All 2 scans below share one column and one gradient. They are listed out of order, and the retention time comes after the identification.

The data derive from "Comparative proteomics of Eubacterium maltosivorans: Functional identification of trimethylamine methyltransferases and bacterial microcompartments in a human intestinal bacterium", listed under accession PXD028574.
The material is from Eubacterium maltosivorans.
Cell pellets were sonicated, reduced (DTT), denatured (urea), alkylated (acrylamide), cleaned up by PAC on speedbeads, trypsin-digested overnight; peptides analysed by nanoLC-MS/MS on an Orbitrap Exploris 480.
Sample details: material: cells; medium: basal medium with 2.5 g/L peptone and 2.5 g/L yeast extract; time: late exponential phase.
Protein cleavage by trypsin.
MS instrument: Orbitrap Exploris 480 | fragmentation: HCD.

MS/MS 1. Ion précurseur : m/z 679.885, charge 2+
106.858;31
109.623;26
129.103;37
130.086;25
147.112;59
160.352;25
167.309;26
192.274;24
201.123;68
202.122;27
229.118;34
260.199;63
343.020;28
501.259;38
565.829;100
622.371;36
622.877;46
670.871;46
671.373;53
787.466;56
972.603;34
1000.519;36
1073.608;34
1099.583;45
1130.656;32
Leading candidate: DLGTGKSQNVVIK
Certainty: near certain
What each peak is: 565.829 y11^2, 201.123 a2, 260.199 y2, 147.112 y1, 787.466 y7, 671.373 prec-NH3^2, 670.871 prec-H2O^2, 622.877 y12^2 M+1, 1099.583 b11, 129.103 y1-H2O, 1000.519 b10, 622.371 y12^2, 972.603 y9, 229.118 b2, 1130.656 y11, 130.086 y1-NH3
RT: 10.6 min

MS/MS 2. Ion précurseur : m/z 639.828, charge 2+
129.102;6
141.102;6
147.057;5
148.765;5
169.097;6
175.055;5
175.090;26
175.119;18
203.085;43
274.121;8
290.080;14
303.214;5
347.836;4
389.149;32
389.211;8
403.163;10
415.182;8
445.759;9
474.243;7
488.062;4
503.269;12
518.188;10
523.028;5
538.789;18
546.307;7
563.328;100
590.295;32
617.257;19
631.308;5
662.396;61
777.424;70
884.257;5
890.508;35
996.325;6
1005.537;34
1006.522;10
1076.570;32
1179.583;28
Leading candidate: VCADLDVPYKR
Certainty: near certain
What each peak is: 563.328 y4, 777.424 y6, 662.396 y5, 203.085 b2, 890.508 y7, 1005.537 y8, 590.295 y10^2, 389.149 b4, 1076.570 y9, 1179.583 y10, 175.090 a2, 617.257 b6, 175.119 y1, 538.789 y9^2, 290.080 int(CAD), 503.269 y8^2, 403.163 int(CADL), 445.759 y7^2, 415.182 int(ADLD), 389.211 y6^2, 274.121 b3, 546.307 y4-NH3, 147.057 int(CA-CO), 175.055 int(CA), 631.308 prec-NH3^2, 303.214 y2
RT: 16.6 min